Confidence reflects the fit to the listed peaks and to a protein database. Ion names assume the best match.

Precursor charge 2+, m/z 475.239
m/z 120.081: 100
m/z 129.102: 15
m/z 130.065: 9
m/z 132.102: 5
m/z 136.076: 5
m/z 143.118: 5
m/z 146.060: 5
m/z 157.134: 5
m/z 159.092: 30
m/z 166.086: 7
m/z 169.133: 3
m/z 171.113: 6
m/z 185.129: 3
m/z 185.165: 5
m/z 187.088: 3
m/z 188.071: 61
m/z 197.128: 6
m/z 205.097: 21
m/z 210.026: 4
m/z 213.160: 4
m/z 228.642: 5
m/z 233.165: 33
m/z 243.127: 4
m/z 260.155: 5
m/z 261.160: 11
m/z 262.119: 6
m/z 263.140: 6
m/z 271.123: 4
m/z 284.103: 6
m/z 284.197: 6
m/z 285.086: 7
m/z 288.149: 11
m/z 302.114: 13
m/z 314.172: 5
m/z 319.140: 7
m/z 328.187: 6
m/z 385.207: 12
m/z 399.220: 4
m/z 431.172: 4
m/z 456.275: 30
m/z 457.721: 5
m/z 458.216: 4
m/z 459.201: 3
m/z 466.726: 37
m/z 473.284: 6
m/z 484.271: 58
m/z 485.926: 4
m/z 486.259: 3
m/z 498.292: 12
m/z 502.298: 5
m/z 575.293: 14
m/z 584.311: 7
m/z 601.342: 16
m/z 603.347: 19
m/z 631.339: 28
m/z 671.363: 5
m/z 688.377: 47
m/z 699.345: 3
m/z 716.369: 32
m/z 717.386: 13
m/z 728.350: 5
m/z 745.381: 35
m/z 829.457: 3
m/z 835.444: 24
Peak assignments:
205.097,y1
319.140,y2
288.149,b2
484.271,b4
631.339,b5
745.381,b6
187.088,y1-H2O
302.114,y2-NH3
271.123,b2-NH3
728.350,b6-NH3
260.155,a2
456.275,a4
603.347,a5
717.386,a6
466.726,prec-NH3++
169.133,internal PV-CO
197.128,internal PV
262.119,internal FN
120.081,F immonium
159.092,W immonium
Peptide candidates:
* RMPVFNW | 0.99
Modifications: none; Theoretical neutral mass: 948.4640 Da; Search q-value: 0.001; From protein: Formin-like protein 2 (FMNL2, Q96PY5); Organism: Homo sapiens; Neutral mass: 948.463 Da; Order not fixed by the main ion series: R1-M2, P3-V4

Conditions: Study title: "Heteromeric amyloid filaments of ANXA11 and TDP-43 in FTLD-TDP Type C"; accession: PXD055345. The sample originates from Homo sapiens. The peptides come from proteins digested with chymotrypsin. MS2 spectra: HCD, acquired on Q Exactive Plus.